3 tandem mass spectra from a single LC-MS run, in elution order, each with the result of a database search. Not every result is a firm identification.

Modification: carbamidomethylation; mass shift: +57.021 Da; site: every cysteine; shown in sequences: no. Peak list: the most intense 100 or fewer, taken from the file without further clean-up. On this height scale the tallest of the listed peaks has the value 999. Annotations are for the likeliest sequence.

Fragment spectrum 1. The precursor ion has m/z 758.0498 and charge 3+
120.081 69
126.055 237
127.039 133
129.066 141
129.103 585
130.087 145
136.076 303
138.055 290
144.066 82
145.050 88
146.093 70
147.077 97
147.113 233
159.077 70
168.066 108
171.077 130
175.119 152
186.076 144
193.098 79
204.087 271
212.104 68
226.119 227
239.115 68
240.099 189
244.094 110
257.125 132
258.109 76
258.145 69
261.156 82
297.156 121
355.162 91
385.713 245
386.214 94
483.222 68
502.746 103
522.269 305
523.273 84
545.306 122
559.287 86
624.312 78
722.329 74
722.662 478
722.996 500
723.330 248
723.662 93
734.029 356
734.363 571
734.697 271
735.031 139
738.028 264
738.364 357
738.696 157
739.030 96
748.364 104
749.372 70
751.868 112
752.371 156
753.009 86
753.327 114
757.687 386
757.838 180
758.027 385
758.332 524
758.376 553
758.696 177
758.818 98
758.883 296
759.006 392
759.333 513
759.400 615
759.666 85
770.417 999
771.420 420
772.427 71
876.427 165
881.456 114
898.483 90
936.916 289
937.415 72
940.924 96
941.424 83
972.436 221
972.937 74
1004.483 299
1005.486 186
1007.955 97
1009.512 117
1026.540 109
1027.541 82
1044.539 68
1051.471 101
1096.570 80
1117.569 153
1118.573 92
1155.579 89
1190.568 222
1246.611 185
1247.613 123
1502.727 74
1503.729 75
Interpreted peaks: 147.113 = y1 | 545.306 = y5 | 770.417 = y7 | 385.713 = y7^2 | 898.483 = y8 | 1026.540 = y9 | 1155.579 = y10 | 297.156 = b3 | 522.269 = b5 | 748.364 = b7 | 876.427 = b8 | 1004.483 = b9 | 1117.569 = b10 | 1246.611 = b11 | 1502.727 = b13 | 129.103 = y1-H2O | 130.087 = y1-NH3 | 881.456 = y8-NH3 | 1009.512 = y9-NH3 | 752.371 = p-NH3^3 | 355.162 = int(QPQ[Deamidated]) | 483.222 = int(QPQ[Deamidated]Q) | 624.312 = int(PQAQQA) | 386.214 = y7^2 isotope | 523.273 = b5 isotope | 749.372 = b7 isotope | 771.420 = y7 isotope | 772.427 = y7 2nd isotope | 1005.486 = b9 isotope | 1027.541 = y9 isotope | 1118.573 = b10 isotope | 1247.613 = b11 isotope | 1503.729 = b13 isotope
Best match: APQPQPQ[Deamidated]QQLEQQPQAQQAK
Estimated confidence: 80%
Lower-ranked matches: APQPQPQQ[Deamidated]QLEQQPQAQQAK, 10%
Positional isomers that this scan does not fully resolve.

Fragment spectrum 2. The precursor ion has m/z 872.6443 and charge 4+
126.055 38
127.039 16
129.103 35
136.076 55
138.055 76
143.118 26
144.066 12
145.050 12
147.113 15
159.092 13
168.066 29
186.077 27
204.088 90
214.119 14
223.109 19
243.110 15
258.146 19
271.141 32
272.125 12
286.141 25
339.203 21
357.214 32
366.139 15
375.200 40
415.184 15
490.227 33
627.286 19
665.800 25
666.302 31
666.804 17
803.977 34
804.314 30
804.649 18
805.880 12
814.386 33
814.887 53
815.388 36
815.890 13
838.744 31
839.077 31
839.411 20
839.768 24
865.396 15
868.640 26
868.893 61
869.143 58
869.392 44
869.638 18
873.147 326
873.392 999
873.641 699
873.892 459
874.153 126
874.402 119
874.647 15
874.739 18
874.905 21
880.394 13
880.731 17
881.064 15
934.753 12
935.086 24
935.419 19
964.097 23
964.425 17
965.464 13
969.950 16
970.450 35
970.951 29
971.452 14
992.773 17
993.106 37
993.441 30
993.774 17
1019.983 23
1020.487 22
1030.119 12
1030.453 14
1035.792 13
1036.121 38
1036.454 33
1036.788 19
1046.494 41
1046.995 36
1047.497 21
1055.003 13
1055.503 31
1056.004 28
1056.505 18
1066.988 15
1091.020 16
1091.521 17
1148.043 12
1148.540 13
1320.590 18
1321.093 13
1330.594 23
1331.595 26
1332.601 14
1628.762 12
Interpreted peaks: 147.113 = y1 | 375.200 = y4 | 490.227 = y5 | 627.286 = y6 | 865.396 = y8 | 1330.594 = y13 | 665.800 = y13^2 | 814.386 = y16^2 | 969.950 = y19^2 | 1055.003 = y21^2 | 214.119 = b2 | 271.141 = b3 | 129.103 = y1-H2O | 805.880 = y16-NH3^2 | 1046.494 = y21-NH3^2 | 258.146 = int(AVS) | 136.076 = immonium Y | 666.302 = y13^2 isotope | 666.804 = y13^2 2nd isotope | 814.887 = y16^2 isotope | 815.388 = y16^2 2nd isotope | 815.890 = y16^2 3rd isotope | 970.450 = y19^2 isotope | 970.951 = y19^2 2nd isotope | 971.452 = y19^2 3rd isotope | 1046.995 = y21-NH3^2 isotope | 1047.497 = y21-NH3^2 2nd isotope | 1055.503 = y21^2 isotope | 1056.004 = y21^2 2nd isotope | 1056.505 = y21^2 3rd isotope | 1331.595 = y13 isotope | 1332.601 = y13 2nd isotope
Best match: VNGIESSYDDNNAAVSSHPSIPSGSHTHHN[Deamidated]GGNK
Estimated confidence: 90%
Lower-ranked matches: none in contention

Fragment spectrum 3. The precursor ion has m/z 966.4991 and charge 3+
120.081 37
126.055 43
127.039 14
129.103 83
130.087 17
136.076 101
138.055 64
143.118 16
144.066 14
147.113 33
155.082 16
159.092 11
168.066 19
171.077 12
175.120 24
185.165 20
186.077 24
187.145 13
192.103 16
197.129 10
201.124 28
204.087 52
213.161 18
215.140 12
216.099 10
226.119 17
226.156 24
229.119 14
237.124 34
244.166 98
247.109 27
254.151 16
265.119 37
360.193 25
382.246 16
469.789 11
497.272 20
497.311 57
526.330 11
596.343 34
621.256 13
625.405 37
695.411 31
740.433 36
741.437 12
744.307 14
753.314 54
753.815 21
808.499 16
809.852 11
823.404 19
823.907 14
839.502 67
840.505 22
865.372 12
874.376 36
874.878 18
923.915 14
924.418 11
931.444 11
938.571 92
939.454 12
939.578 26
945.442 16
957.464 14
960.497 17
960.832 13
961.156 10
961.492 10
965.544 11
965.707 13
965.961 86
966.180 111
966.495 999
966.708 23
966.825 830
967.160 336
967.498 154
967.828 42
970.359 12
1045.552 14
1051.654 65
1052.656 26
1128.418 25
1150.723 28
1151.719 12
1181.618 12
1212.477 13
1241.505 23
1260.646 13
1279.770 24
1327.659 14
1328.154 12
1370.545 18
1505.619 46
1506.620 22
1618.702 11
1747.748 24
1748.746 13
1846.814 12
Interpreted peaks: 147.113 = y1 | 244.166 = y2 | 497.311 = y5 | 625.405 = y6 | 740.433 = y7 | 839.502 = y8 | 938.571 = y9 | 469.789 = y9^2 | 1051.654 = y10 | 526.330 = y10^2 | 1150.723 = y11 | 1279.770 = y12 | 1045.552 = y20^2 | 1260.646 = y25^2 | 265.119 = b2 | 945.442 = b9 | 1505.619 = b15 | 753.314 = b15^2 | 1618.702 = b16 | 809.852 = b16^2 | 1747.748 = b17 | 874.376 = b17^2 | 1846.814 = b18 | 923.915 = b18^2 | 1327.659 = b26^2 | 129.103 = y1-H2O | 130.087 = y1-NH3 | 226.156 = y2-H2O | 382.246 = y4-H2O | 247.109 = b2-H2O | 360.193 = b3-H2O | 744.307 = b15-H2O^2 | 865.372 = b17-H2O^2 | 237.124 = a2 | 960.497 = p-H2O^3 | 966.495 = p^3 | 155.082 = int(PG) | 185.165 = int(VI-CO) | 187.145 = int(TI-CO) | 197.129 = int(VP) | 201.124 = int(IS) | 213.161 = int(VI) | 215.140 = int(TI) | 229.119 = int(DI) | 254.151 = int(PGV) | 136.076 = immonium Y | 741.437 = y7 isotope | 753.815 = b15^2 isotope | 840.505 = y8 isotope | 874.878 = b17^2 isotope | 924.418 = b18^2 isotope | 939.578 = y9 isotope | 960.832 = p-H2O^3 isotope | 966.825 = p^3 isotope | 967.160 = p^3 2nd isotope | 967.498 = p^3 3rd isotope | 1052.656 = y10 isotope | 1151.719 = y11 isotope | 1328.154 = b26^2 isotope | 1506.620 = b15 isotope | 1748.746 = b17 isotope
Best match: YTISASNAHGN[Deamidated]DSADIEVIVVDKPGVPK
Estimated confidence: 85%
Lower-ranked matches: YTISASN[Deamidated]AHGNDSADIEVIVVDKPGVPK, 5%
Positional isomers that this scan does not fully resolve.

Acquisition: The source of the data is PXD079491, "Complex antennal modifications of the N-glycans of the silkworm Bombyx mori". Species: Bombyx mori. The peptides come from proteins digested with trypsin. Setup: Q Exactive HF, HCD.